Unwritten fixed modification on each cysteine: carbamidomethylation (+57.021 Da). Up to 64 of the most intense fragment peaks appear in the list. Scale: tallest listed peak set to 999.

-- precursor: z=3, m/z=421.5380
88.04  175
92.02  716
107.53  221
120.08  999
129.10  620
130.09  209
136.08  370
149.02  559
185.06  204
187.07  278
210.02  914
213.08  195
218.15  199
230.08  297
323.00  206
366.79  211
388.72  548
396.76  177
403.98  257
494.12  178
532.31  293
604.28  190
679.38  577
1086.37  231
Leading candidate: DNAADPFDAKAK (probable)
Molecular formula: C54H83N15O20 | Calculated mass: 1261.5939 Da | Precursor mass error: -1.4 ppm | Explained intensity: 44% | Cleavages seen: 5 of 11 | Protein: Ankyrin (Fjoh_4067, A5FCJ6) | Measured neutral mass: 1261.592 Da | Residues the ladder does not order: D1-N2, A3-D5, D8-K10, A11-K12
Explained peaks: a1 at 88.04 | imm(F) at 120.08 | y1-H2O at 129.10 | y1-NH3 at 130.09 | y2 at 218.15 | b2 at 230.08 | y7(2+) at 388.72 | y5 at 532.31 | y6 at 679.38

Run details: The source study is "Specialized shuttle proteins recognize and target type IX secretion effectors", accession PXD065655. This sample is of Flavobacterium johnsoniae origin. The study asks which PorP/SprF-like shuttle proteins recognize Type B C-terminal domains (CTDs) of type IX secretion substrates in Flavobacterium johnsoniae. Strains producing sfGFP fused to various CTDs, or periplasmic sfGFP as a control, were cross-linked and anti-GFP pull-downs were analysed by label-free quantitative proteomics, with three biological replicates each injected three times. The digestion used trypsin. Acquired on Q Exactive Plus. Note that fragments of known charge are reported as if singly charged.